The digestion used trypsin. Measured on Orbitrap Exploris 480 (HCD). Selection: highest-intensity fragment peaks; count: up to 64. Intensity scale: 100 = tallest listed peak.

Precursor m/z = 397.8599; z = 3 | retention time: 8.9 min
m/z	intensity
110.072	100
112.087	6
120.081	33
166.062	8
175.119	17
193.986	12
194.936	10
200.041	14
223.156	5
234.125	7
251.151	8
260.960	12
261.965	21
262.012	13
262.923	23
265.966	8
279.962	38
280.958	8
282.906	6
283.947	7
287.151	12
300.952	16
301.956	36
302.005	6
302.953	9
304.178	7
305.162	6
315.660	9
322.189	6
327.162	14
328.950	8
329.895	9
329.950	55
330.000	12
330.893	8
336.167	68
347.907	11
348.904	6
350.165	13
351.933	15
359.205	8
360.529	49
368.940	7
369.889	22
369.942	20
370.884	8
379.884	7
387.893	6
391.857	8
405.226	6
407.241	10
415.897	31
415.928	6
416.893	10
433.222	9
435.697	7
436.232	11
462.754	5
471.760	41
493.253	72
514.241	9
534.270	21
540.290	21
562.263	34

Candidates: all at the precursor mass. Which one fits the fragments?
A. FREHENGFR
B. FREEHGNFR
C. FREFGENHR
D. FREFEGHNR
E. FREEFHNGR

Best fit: B
Tally of matched b and y ions: 7 for A, 10 for B, 3 for C, 3 for D and 5 for E.

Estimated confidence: high, 99%
Interpreted peaks:
H immonium 110.07
y4 493.25
b4 562.26
F immonium 120.08
a4 534.27
y1 175.12
b5(2+) 350.17
b2-NH3 287.15
y3 436.23
y8-NH3(2+) 514.24
y5(2+) 315.66
b3 433.22
precursor-H2O(3+) 391.86
b2 304.18
b7(2+) 435.70
y2-NH3 305.16
R-NH3 immonium 112.09
y2 322.19
a3 405.23